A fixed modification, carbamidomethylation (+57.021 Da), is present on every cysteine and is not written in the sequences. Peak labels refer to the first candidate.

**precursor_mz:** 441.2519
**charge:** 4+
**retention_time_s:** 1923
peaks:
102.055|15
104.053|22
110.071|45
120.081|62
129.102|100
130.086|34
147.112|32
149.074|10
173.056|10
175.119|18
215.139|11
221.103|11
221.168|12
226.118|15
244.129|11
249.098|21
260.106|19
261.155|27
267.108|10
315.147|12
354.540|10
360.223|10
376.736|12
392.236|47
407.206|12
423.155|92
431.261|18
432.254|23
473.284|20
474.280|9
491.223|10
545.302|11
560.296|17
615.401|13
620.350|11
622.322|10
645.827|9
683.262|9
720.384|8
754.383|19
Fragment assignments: immonium E (102.055) | immonium F (120.081) | y1-H2O (129.102) | y1-NH3 (130.086) | y1 (147.112) | y2-NH3 (244.129) | y2 (261.155) | y3 (360.223) | y4 (431.261) | b9^2+ (545.302) | y5 (560.296)
Best match: RKIATEKDFLEAVNK (confidence 0.90)
Elemental formula: C78H132N22O24; Bond coverage: 6 of 14; From protein: 26S proteasome regulatory subunit 7 (PSMC2, P35998); Organism: Homo sapiens

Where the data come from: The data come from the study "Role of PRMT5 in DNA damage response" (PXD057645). The sample was sourced from Homo sapiens. Proteins were subjected to digestion with trypsin. Instrument: Orbitrap Exploris 240, HCD.